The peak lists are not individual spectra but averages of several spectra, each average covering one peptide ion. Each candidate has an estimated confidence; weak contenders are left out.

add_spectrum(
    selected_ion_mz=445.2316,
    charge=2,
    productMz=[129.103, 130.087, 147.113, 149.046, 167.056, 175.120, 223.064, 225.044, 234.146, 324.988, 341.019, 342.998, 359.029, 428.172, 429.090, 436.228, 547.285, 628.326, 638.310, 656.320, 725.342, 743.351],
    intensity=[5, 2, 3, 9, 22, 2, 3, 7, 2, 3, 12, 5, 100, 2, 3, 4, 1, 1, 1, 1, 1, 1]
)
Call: EC[Carbamidomethyl]RPLSK, very likely, 90%
Mods: carbamidomethylation on C2 | Elemental formula: C36H64N12O12S | Theoretical neutral mass: 888.4487 Da | Matched intensity: 12% | Bonds covered: 2 of 6 | From protein: Small ribosomal subunit protein uS17 (rpsQ, P0AG63) | Location: 63-69 | Species: Escherichia coli | Order taken from the database: E1-L5
Fragment matches:
y(1)-18 129.103
y(1)-17 130.087
y(1) 147.113
y(2) 234.146
b(3)-18 428.172
precursor-18(2+) 436.228
a(5) 628.326
b(5)-18 638.310
b(5) 656.320
b(6)-18 725.342
b(6) 743.351

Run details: Species sampled: Escherichia coli. Fragment ions were generated by HCD.